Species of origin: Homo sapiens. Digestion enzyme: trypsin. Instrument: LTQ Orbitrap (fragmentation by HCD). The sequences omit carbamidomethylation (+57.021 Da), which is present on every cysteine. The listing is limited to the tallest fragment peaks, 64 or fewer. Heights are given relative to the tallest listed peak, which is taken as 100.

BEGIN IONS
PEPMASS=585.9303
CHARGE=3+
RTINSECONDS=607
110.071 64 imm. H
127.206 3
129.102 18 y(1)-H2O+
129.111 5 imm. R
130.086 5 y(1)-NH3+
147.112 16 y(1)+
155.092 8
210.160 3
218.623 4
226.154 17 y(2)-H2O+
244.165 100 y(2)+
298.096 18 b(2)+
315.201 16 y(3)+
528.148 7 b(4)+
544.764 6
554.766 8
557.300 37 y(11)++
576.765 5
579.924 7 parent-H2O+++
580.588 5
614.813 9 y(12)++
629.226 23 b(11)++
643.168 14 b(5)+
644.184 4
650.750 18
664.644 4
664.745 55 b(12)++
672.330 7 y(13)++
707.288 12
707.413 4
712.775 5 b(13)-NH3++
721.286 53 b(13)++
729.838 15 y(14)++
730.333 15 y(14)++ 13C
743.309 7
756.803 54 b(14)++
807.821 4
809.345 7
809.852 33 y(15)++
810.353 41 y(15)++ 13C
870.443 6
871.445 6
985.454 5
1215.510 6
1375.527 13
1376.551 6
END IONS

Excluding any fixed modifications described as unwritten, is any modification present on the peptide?
No modification to report.

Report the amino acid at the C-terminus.
That is lysine (K).

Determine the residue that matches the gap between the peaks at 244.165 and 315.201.
The observed gap, 71.036, agrees with the residue mass of alanine (A), 71.037.

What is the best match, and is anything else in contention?
HCDDDGRTENGALAPK
Reliability: 0.99

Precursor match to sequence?
The calculated m/z equals 585.9287; accordingly, the error equals +2.8 ppm.

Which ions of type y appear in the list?
y1, y2, y3, y11, y12, y13, y14 and y15.

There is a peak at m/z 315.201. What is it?
m/z 315.201 = y(3)+; the last 3 residues (APK), charge 1+.